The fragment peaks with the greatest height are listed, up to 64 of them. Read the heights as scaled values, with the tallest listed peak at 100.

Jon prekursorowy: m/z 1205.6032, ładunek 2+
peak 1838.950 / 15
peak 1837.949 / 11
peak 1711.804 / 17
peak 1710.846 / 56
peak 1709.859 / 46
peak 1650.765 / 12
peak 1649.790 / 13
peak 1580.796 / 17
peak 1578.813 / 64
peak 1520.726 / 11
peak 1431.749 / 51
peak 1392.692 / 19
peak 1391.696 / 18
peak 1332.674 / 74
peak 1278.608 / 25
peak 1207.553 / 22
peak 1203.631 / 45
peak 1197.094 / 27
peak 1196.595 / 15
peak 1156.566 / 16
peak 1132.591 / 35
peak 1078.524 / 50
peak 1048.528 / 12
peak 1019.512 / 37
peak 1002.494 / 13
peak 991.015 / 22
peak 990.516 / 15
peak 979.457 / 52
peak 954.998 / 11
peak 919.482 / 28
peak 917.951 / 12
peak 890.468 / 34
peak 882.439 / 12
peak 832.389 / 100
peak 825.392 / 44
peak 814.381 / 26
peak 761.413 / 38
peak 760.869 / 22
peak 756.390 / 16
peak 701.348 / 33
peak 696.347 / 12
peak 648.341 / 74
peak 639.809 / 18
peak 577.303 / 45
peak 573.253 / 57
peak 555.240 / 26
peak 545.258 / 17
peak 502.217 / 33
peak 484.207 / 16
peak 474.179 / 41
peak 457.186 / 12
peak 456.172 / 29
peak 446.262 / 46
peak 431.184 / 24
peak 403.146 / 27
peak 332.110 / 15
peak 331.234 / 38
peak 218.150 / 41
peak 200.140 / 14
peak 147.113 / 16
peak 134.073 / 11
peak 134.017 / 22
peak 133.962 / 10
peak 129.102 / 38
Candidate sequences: {"VSEDAAKMFVEALEEIAMDIAK": "99%"}
PTMs: none
Elemental formula: C105H172N24O36S2
Calculated monoisotopic mass: 2409.1807 Da
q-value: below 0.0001
Measured neutral mass: 2409.192 Da
What each peak is: 129.102 is y1-H2O; 147.113 is y1; 200.140 is y2-H2O; 218.150 is y2; 331.234 is y3; 332.110 is int(SED); 403.146 is int(SEDA); 446.262 is y4; 484.207 is b5-H2O; 502.217 is b5; 545.258 is a6; 555.240 is b6-H2O; 573.253 is b6; 577.303 is y5; 639.809 is b12++; 648.341 is y6; 696.347 is b13++; 701.348 is b7; 760.869 is b14++; 814.381 is b8-H2O; 825.392 is b15++; 832.389 is b8; 890.468 is y8; 919.482 is y16++; 954.998 is y17++; 979.457 is b9; 990.516 is y18++; 991.015 is y18++ isotope; 1002.494 is y9-NH3; 1019.512 is y9; 1078.524 is b10; 1132.591 is y10; 1196.595 is parent-H2O++; 1197.094 is parent-NH3++; 1203.631 is y11; 1278.608 is b12; 1332.674 is y12; 1391.696 is b13; 1392.692 is b13 isotope; 1431.749 is y13; 1520.726 is b14; 1578.813 is y14; 1649.790 is b15; 1709.859 is y15; 1837.949 is y16; 1838.950 is y16 isotope

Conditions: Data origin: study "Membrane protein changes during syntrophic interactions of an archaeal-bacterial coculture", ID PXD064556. Species in the dataset: Nitratidesulfovibrio vulgaris str. Hildenborough and Methanococcus maripaludis S2. The sample: treatment: monoculture; material: whole cells; medium: CCMA medium, anaerobic, 37 °C; time: stationary phase. Cleavage enzyme: trypsin. Instrument: Orbitrap Exploris 480 (fragmentation by HCD).